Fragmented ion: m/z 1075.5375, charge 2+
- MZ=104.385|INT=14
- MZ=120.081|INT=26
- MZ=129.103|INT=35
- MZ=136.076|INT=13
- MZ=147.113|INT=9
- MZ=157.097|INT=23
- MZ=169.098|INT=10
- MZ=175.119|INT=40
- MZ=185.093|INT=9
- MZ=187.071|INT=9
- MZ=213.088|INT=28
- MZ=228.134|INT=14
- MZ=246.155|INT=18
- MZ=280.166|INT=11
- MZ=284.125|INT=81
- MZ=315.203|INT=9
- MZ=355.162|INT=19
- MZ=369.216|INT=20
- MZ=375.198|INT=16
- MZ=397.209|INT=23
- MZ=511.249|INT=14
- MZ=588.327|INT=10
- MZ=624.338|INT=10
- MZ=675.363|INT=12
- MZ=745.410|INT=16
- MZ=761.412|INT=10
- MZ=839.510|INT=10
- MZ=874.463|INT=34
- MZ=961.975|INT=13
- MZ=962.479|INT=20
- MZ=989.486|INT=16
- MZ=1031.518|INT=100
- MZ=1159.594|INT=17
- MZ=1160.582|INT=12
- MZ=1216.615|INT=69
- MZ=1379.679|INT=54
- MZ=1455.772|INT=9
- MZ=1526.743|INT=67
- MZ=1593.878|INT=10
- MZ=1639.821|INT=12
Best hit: GVAPDAIFYGGLDAQSGPMKR - secure
Explained intensity: 72% | Bond coverage: 12 of 20 | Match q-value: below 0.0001 | Protein match: Receptor family ligand-binding protein (L490_1822, A0ABR4RCL6) | Precursor neutral mass: 2149.060 Da
Assignments:
120.08  imm(F)
129.10  a2
136.08  imm(Y)
157.10  b2
169.10  int(AP)
175.12  y1
185.09  int(PD-CO)
187.07  int(DA)
213.09  int(PD)
228.13  b3
284.13  int(APD)
355.16  int(APDA)
397.21  int(PDAI)
511.25  b6
588.33  y5
624.34  b7
675.36  y6
874.46  y8
961.98  y18(2+)
962.48  y18(2+) iso1
989.49  y9
1159.59  y11
1216.62  y12
1379.68  y13
1526.74  y14
1639.82  y15

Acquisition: The sample derives from Bordetella bronchiseptica. The sample: material: cells; medium: Stainer-Scholte medium. Enzyme used for proteolysis: trypsin. Instrument for these spectra: Q Exactive.